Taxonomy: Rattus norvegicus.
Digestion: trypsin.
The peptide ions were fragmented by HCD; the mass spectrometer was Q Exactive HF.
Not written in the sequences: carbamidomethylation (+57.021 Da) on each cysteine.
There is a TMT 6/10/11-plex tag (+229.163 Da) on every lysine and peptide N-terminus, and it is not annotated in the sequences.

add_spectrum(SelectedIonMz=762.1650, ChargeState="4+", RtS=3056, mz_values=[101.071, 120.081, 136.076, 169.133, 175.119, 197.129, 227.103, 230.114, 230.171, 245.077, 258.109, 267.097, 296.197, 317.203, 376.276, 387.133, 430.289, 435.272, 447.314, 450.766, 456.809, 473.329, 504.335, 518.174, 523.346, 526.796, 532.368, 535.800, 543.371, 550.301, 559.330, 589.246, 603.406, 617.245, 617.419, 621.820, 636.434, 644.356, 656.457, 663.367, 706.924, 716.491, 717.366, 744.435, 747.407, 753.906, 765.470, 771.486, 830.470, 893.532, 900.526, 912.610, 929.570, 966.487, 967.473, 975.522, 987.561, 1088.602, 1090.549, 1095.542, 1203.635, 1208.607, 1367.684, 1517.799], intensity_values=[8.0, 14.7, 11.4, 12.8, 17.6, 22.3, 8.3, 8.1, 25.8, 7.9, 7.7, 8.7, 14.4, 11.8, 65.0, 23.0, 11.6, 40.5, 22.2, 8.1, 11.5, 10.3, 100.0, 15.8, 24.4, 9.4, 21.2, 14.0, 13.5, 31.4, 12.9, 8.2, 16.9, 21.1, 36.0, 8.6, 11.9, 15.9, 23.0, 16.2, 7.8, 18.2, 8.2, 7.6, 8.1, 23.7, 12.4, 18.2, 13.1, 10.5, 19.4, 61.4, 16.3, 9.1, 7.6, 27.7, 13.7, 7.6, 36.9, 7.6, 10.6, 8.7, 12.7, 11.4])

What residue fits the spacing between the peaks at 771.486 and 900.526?
The peaks are 129.040 apart, matching glutamate (E) with residue mass 129.043.

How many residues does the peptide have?
It has 24 residues.

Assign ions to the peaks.
376.276 y1+
447.314 y2+
504.335 y3+
617.419 y4+
716.491 y5+
912.610 y7+
456.809 y7++
317.203 b1+
430.289 b2+
543.371 b3+
656.457 b4+
771.486 b5+
900.526 b6+
987.561 b7+
1088.602 b8+
1517.799 b12+
296.197 internal VPV
387.133 internal PEC
518.174 internal PECM
617.245 internal PECMV
101.071 imm. Q
230.171 whole tag

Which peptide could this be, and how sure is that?
SILIDESTQATEPECMVPVVLGAK
Estimated confidence: 99%

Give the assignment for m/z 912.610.
At m/z 912.610: y7+, corresponding to the last 7 residues (PVVLGAK), charge 1+.

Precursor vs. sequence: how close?
Calculated m/z 762.1618 implies an error of +4.2 ppm.